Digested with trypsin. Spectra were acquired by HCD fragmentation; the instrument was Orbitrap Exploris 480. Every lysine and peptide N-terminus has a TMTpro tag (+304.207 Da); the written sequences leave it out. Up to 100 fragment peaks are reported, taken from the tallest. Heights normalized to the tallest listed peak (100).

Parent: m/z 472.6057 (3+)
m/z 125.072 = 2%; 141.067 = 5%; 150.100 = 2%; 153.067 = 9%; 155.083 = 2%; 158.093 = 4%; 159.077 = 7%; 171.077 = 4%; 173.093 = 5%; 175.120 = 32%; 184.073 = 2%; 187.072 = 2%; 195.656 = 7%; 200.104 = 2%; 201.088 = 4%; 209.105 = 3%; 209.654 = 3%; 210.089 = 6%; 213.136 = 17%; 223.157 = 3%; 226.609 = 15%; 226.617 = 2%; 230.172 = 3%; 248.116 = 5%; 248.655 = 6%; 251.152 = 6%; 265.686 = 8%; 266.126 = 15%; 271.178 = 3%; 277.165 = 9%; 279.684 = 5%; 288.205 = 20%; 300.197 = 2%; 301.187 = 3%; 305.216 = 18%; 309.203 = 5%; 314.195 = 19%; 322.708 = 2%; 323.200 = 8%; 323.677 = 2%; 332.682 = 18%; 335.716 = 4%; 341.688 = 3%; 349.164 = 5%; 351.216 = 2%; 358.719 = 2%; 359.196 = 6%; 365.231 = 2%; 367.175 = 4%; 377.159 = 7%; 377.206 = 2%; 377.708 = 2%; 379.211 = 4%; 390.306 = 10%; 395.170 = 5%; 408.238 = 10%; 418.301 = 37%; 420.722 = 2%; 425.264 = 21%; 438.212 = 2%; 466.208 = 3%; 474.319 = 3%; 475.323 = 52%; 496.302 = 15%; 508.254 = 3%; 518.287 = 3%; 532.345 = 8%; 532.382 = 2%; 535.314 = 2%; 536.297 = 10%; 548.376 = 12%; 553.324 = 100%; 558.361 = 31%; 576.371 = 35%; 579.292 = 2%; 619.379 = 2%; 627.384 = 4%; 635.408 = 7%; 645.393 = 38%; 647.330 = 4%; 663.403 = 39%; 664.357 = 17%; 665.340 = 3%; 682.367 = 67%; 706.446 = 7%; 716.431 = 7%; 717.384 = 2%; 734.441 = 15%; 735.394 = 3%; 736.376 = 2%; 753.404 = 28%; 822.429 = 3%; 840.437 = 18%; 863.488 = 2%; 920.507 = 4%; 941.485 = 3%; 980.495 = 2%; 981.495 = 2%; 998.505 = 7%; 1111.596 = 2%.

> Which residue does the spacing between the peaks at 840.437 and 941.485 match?
It works out to 101.048, which fits threonine (T) (residue mass 101.048).

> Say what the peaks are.
* 175.120 = y1+
* 288.205 = y2+
* 425.264 = y3+
* 213.136 = y3++
* 496.302 = y4+
* 248.655 = y4++
* 553.324 = y5+
* 277.165 = y5++
* 682.367 = y6+
* 341.688 = y6++
* 753.404 = y7+
* 377.206 = y7++
* 840.437 = y8+
* 420.722 = y8++
* 941.485 = y9+
* 998.505 = y10+
* 418.301 = b1+
* 475.323 = b2+
* 576.371 = b3+
* 663.403 = b4+
* 734.441 = b5+
* 863.488 = b6+
* 920.507 = b7+
* 158.093 = y1-NH3+
* 271.178 = y2-NH3+
* 408.238 = y3-NH3+
* 536.297 = y5-NH3+
* 664.357 = y6-H2O+
* 665.340 = y6-NH3+
* 332.682 = y6-H2O++
* 735.394 = y7-H2O+
* 736.376 = y7-NH3+
* 822.429 = y8-H2O+
* 980.495 = y10-H2O+
* 558.361 = b3-H2O+
* 645.393 = b4-H2O+
* 716.431 = b5-H2O+
* 390.306 = a1+
* 548.376 = a3+
* 635.408 = a4+
* 706.446 = a5+
* 141.067 = internal GT-H2O
* 159.077 = internal GT
* 173.093 = internal AE-CO
* 187.072 = internal EG
* 201.088 = internal AE
* 209.105 = internal AH
* 223.157 = internal HL-CO
* 251.152 = internal HL
* 266.126 = internal GAH
* 379.211 = internal GAHL
* 395.170 = internal EGAH
* 305.216 = tag ion
* 981.495 = y10-H2O+ isotope

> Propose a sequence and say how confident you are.
- LGTSAEGAHLR | 99%

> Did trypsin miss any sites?
No missed cleavages.

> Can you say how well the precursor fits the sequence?
Calculated m/z: 472.6024; error: +7.0 ppm.